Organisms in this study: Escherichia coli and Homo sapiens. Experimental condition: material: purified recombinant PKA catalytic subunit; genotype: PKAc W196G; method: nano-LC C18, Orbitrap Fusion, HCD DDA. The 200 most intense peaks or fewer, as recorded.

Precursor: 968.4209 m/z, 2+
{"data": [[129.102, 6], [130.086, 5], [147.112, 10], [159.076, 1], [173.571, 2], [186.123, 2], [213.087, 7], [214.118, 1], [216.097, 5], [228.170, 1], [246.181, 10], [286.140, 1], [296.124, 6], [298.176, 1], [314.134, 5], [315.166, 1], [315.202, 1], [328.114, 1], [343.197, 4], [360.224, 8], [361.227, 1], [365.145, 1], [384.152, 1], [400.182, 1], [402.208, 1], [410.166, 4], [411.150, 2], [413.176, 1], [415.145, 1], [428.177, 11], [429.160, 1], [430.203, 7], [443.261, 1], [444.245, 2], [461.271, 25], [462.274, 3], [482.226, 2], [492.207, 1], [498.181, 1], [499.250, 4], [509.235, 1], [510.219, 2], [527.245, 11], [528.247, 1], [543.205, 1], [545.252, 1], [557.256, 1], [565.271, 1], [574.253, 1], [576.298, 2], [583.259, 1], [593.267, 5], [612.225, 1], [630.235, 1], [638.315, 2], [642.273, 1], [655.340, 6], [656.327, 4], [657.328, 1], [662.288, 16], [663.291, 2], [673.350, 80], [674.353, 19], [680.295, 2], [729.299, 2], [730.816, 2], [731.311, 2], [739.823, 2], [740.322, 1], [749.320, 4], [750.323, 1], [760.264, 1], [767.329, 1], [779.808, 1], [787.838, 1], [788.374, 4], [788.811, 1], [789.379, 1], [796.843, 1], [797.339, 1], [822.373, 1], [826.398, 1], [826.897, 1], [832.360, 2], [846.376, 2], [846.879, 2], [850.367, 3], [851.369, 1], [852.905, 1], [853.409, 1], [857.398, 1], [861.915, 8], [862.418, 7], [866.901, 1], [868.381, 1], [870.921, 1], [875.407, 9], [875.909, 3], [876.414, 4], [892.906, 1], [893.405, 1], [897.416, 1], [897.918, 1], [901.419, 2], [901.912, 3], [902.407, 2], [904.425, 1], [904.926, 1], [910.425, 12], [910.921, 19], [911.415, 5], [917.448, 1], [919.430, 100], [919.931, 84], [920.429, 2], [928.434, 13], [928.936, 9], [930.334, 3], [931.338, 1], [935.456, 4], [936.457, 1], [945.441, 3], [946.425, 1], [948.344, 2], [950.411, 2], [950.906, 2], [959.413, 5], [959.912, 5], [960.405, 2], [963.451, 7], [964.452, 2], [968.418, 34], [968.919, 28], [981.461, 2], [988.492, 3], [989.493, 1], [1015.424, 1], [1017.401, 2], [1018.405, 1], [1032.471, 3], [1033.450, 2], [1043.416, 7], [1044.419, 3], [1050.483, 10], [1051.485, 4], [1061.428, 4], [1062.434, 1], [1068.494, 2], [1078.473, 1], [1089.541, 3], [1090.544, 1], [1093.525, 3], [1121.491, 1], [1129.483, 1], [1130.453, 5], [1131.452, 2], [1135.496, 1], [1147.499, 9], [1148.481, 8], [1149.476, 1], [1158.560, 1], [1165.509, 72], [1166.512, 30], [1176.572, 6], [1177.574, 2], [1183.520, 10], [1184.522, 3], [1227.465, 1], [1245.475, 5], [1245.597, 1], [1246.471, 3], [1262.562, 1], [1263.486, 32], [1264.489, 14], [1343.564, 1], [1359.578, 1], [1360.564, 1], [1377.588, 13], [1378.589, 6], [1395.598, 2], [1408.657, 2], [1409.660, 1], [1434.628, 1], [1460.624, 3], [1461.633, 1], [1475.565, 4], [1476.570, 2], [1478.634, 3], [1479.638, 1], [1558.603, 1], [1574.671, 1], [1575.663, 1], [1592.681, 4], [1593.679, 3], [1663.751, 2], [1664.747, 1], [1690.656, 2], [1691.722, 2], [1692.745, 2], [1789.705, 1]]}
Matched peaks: y1-H2O at 129.102, y1-NH3 at 130.086, y1 at 147.112, a2 at 159.076, int NV-CO at 186.123, int DP at 213.087, int NV at 214.118, int TN at 216.097, y2-H2O at 228.170, y2 at 246.181, int PDT-H2O at 296.124, int PDT at 314.134, int TNV at 315.166, int DPD at 328.114, y3-NH3 at 343.197, y3 at 360.224, y3 isotope at 361.227, a4 at 402.208, b4-NH3 at 413.176, int SDPD at 415.145, int PDTN at 428.177, int DPDT at 429.160, b4 at 430.203, y4-H2O at 443.261, y4-NH3 at 444.245, y4 at 461.271, y4 isotope at 462.274, b9-H3PO4++ at 482.226, int PDTNV at 527.245, int PDTNV isotope at 528.247, a5 at 565.271, y5 at 576.298, b11-H3PO4++ at 583.259, b5 at 593.267, y6-H2O at 655.340, y6-NH3 at 656.327, y6-NH3 isotope at 657.328, b6-H3PO4 at 662.288, b6-H3PO4 isotope at 663.291, y6 at 673.350, y6 isotope at 674.353, b14-H3PO4++ at 739.823, b14-H3PO4++ isotope at 740.322, b7-H3PO4 at 749.320, b7-H3PO4 isotope at 750.323, b6 at 760.264, b14-H2O++ at 779.808, y7 at 788.374, b14++ at 788.811, y7 isotope at 789.379, b15-H3PO4++ at 796.843, b15-H3PO4++ isotope at 797.339, y15-H3PO4++ at 826.398, y15-H3PO4++ isotope at 826.897, b16-H3PO4++ at 846.376, b16-H3PO4++ isotope at 846.879, b8-H3PO4 at 850.367, b8-H3PO4 isotope at 851.369, y8-H2O at 857.398, y16-H3PO4++ at 861.915, y16-H3PO4++ isotope at 862.418, y8 at 875.407, y8 isotope at 876.414, precursor-H3PO4++ at 919.430, precursor-H3PO4++ isotope at 919.931, precursor-H3PO4++ 2nd isotope at 920.429, b8-H2O at 930.334, b8-H2O isotope at 931.338, b8 at 948.344, precursor-H2O++ at 959.413, precursor-H2O++ isotope at 959.912, precursor-H2O++ 2nd isotope at 960.405, b9-H3PO4 at 963.451, b9-H3PO4 isotope at 964.452, precursor++ at 968.418, precursor++ isotope at 968.919, y9 at 988.492, y9 isotope at 989.493, b9-H2O at 1043.416, b9-H2O isotope at 1044.419, b10-H3PO4 at 1050.483, b10-H3PO4 isotope at 1051.485, b9 at 1061.428, b9 isotope at 1062.434, y10 at 1089.541, y10 isotope at 1090.544, b10-H2O at 1130.453, b10-H2O isotope at 1131.452, y11-H2O at 1158.560, b11-H3PO4 at 1165.509, b11-H3PO4 isotope at 1166.512, y11 at 1176.572, y11 isotope at 1177.574, b11-H2O at 1245.475, y12-H3PO4 at 1245.597, b11-H2O isotope at 1246.471, b12-H3PO4 at 1262.562, b11 at 1263.486, b11 isotope at 1264.489, y12 at 1343.564, b13-H3PO4 at 1377.588, b13-H3PO4 isotope at 1378.589, y13-H3PO4 at 1408.657, y13-H3PO4 isotope at 1409.660, b13 at 1475.565, b13 isotope at 1476.570, b14-H3PO4 at 1478.634, b14-H3PO4 isotope at 1479.638, b14-H2O at 1558.603, b15-H3PO4 at 1592.681, b15-H3PO4 isotope at 1593.679, b15 at 1690.656
Proposed peptide: DASRYS[Phospho]STISDPDTNVK
Estimated confidence: fairly confident, 95%
Next best: none
PTMs: phosphorylation on S6
Chemical formula: C76H123N22O35P
Calculated mass: 1934.8259 Da
Precursor error: +0.7 ppm
Observed mass: 1934.827 Da